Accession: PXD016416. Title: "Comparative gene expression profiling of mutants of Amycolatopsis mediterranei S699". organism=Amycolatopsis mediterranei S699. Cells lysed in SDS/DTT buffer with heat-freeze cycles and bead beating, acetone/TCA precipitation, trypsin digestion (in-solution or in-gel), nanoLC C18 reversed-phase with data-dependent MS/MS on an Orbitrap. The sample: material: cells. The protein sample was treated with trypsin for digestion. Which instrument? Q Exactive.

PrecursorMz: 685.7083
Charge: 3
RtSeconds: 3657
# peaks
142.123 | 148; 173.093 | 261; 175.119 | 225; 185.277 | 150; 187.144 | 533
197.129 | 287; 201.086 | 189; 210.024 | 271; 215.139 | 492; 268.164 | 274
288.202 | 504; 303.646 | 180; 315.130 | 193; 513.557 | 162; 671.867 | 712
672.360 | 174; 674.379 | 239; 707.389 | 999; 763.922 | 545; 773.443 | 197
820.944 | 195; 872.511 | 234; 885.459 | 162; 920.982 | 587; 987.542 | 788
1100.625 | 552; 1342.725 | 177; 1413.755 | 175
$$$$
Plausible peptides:
1. LTAENLANQIDVVKEEIR: confident, 99%
Mods: none | Elemental formula: C88H151N25O31 | Calculated monoisotopic mass: 2054.1008 Da | Precursor error: +1.1 ppm | Bond coverage: 13 of 17 | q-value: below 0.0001 | Taxon: Amycolatopsis mediterranei
Matched peaks:
| m/z | ion |
|---|---|
| 173.09 | int TA |
| 175.12 | y1 |
| 187.14 | a2 |
| 197.13 | b2-H2O |
| 201.09 | int AE |
| 215.14 | b2 |
| 268.16 | b3-H2O |
| 288.20 | y2 |
| 315.13 | int AEN |
| 671.87 | y11 2+ |
| 674.38 | y5 |
| 707.39 | y12 2+ |
| 763.92 | y13 2+ |
| 773.44 | y6 |
| 820.94 | y14 2+ |
| 872.51 | y7 |
| 885.46 | y15 2+ |
| 920.98 | y16 2+ |
| 987.54 | y8 |
| 1100.63 | y9 |
| 1342.73 | y11 |
| 1413.76 | y12 |